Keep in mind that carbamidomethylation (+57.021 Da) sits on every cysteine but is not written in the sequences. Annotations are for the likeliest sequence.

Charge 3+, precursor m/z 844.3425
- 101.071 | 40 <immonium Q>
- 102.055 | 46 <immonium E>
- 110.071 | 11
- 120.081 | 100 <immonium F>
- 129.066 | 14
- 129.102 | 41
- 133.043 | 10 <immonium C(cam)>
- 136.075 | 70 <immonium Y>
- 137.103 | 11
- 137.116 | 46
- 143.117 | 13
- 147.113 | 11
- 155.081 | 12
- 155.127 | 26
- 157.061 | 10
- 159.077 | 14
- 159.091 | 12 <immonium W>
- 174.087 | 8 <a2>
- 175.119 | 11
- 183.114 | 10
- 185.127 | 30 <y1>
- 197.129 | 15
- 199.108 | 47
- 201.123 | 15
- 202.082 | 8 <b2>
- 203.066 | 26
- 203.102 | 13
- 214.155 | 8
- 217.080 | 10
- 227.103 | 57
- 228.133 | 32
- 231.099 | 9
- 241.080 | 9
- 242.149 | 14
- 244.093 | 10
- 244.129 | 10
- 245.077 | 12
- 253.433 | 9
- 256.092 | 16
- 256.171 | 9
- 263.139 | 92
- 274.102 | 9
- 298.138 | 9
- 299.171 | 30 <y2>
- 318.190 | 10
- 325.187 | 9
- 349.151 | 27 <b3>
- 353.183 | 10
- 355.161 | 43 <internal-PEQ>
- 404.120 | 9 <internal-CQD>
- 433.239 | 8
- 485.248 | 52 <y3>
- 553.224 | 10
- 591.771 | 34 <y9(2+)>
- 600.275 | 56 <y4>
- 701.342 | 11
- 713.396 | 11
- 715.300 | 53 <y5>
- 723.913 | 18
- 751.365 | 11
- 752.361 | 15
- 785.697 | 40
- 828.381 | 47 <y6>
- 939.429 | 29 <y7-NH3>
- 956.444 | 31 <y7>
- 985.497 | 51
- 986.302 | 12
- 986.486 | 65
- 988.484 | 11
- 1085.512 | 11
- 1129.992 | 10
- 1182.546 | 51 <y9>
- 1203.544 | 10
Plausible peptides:
1. NSFYM[Oxidation]GTCQDEPEQLDDWNR[Label:13C(6)15N(4)]: 99%
Modified residues: oxidation on M5 and a heavy SILAC label on R20; Elemental formula: C99[13C]6H149N25[15N]4O40S2; Intensity explained: 44%; Backbone bonds with an ion: 10 of 19; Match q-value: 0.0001; Source protein: Nuclear mitotic apparatus protein 1 (NUMA1, Q14980); Precursor neutral mass: 2530.006 Da

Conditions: Material from Homo sapiens was analysed. The sample: strain: HEK293T; material: nuclear extract pull-down; extract: mononucleosome pull-down, in-gel digest; bait: H2AK119ub1 mononucleosome and unmodified H2A mononucleosome mixed. Peptides were produced with trypsin as the protease. The mass spectrometer used was Q Exactive, with HCD as the fragmentation method.